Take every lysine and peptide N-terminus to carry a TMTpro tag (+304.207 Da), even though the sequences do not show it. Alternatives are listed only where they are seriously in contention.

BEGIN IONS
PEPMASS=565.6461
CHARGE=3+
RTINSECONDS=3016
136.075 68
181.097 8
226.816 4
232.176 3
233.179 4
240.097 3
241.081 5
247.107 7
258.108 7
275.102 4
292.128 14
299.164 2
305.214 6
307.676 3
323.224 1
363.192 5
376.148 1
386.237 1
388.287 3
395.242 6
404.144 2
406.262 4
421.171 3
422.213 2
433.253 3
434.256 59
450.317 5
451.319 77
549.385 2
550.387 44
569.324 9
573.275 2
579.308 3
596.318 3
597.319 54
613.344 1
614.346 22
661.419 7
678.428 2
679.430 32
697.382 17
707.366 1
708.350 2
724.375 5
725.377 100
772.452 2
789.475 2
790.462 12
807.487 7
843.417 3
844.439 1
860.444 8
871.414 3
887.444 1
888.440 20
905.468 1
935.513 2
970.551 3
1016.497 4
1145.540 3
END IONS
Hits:
* EYQYQEVK	0.99
Modifications: only the fixed ones; Matched intensity: 84%; Cleavages seen: 7 of 7; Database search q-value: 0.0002
Peaks accounted for: immonium Y = 136.075, internal QE-H2O = 240.097, internal QE = 258.108, internal YQ = 292.128, cleaved tag = 305.214, y4-H2O++ = 395.242, a1 = 406.262, internal YQE = 421.171, b1 = 434.256, y1 = 451.319, y2 = 550.387, a2 = 569.324, b2-H2O = 579.308, b2 = 597.319, y3-H2O = 661.419, y3 = 679.430, a3 = 697.382, b3-H2O = 707.366, b3-NH3 = 708.350, b3 = 725.377, y4-H2O = 789.475, y4-NH3 = 790.462, y4 = 807.487, a4 = 860.444, b4-NH3 = 871.414, b4 = 888.440, y5 = 970.551, b5 = 1016.497, b6 = 1145.540

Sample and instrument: Digestion was done with trypsin. The measurements were made on Orbitrap Fusion Lumos.